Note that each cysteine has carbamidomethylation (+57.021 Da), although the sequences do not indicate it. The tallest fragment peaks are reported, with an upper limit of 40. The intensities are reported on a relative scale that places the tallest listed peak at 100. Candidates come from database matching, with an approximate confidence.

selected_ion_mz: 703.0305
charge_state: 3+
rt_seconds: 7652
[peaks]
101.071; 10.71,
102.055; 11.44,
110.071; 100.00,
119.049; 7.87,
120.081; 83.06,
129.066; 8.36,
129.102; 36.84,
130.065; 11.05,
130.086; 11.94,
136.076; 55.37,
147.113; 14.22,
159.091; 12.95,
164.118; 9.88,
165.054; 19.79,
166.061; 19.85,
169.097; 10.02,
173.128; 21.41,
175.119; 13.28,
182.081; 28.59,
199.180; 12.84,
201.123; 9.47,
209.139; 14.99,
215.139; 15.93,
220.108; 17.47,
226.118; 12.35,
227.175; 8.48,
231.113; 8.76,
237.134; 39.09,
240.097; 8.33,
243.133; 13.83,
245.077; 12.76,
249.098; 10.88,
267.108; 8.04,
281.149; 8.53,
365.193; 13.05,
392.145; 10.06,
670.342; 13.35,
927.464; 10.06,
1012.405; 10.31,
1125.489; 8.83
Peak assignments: 101.071 is Imm-Q, 102.055 is Imm-E, 110.071 is Imm-H, 120.081 is Imm-F, 129.102 is y1-18, 130.086 is y1-17, 147.113 is y1, 209.139 is a2, 237.134 is b2, 365.193 is b3, 927.464 is y16-17^2
Putative peptide: VHQQMDALIEHVQFIGNK
Match confidence: 60%
Could also be: none in contention

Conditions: The sample was obtained from Brugia malayi. Recorded for this sample: material: microfilariae; time: microfilariae; treatment: PNGase F deglycosylation in 18O water; extract: total tryptic peptides (no enrichment). Peptides were generated by digestion with trypsin. MS instrument: Q Exactive | fragmentation: HCD.